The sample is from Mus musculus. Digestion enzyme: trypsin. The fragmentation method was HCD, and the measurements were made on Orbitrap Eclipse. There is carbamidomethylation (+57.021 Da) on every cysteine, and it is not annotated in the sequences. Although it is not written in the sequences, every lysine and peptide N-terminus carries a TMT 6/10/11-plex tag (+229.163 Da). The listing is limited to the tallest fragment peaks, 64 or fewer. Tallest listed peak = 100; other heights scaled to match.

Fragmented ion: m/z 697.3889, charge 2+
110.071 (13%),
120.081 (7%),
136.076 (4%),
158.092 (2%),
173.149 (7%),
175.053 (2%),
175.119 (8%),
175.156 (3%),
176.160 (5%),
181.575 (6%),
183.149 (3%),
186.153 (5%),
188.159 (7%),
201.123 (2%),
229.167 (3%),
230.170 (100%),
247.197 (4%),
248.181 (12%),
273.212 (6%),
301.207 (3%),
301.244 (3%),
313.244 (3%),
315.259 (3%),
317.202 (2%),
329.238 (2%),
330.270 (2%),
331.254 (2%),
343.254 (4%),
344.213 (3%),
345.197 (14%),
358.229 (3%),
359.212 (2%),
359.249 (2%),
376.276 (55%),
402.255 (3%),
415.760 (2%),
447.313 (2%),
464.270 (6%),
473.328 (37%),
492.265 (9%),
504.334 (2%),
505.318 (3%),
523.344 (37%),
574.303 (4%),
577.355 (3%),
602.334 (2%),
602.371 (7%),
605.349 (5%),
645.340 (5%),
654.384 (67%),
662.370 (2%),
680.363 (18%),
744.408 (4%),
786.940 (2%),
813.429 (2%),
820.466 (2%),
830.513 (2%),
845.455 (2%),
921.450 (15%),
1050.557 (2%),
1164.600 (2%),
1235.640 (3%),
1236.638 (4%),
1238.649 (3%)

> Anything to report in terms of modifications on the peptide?
Nope.

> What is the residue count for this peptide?
Residue count: 9.

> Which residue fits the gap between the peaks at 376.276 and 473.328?
The gap is 97.052, which matches proline (P), residue mass 97.053.

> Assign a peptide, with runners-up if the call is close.
DFLGSGDPK
P(correct): 99%

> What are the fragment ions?
120.08  immonium F
230.17  cleaved tag
317.20  a1
345.20  b1
359.25  y1-17
376.28  y1
464.27  a2
473.33  y2
492.27  b2
577.36  a3
605.35  b3
662.37  b4
921.45  b7